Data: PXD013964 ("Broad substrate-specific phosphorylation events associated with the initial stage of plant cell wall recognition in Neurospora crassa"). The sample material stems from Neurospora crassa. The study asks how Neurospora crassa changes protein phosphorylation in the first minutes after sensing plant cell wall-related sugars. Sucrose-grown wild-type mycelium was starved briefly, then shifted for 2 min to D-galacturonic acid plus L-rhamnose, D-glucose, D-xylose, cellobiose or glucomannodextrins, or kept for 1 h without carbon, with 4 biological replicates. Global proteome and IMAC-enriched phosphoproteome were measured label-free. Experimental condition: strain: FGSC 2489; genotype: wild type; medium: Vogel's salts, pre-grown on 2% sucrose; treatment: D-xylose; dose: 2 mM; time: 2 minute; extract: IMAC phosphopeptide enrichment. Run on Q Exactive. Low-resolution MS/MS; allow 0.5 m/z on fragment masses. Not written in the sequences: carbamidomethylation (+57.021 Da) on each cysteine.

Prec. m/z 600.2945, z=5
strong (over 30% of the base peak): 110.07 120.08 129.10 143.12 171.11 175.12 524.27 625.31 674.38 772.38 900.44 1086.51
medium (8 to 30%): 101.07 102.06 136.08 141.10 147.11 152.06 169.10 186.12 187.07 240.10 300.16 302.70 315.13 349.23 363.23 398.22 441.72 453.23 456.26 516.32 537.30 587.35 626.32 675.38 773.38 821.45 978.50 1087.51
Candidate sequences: none found